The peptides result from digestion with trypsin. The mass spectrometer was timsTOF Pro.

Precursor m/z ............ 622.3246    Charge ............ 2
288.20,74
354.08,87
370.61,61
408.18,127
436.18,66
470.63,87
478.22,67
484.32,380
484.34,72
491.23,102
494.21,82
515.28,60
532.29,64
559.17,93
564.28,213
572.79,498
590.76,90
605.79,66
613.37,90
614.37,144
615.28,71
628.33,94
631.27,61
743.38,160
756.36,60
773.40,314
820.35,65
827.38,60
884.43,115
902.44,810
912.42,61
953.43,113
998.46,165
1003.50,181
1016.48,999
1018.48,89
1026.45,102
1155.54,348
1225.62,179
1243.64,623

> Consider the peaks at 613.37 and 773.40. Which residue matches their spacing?
Gap of 160.03 observed, consistent with residue mass 160.03 for cysteine (C) with carbamidomethylation.

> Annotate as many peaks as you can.
288.20: y2, 484.32: y4, 613.37: y5, 773.40: y6, 902.44: y7, 1016.48: y8, 572.79: y9++, 884.43: y7-H2O, 564.28: y9-NH3++, 1243.64: precursor

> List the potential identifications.
VKNEC[+57.0215]EPVLR, very high, 99%

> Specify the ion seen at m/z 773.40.
m/z 773.40 = y6; the last 6 residues (CEPVLR), charge 1+.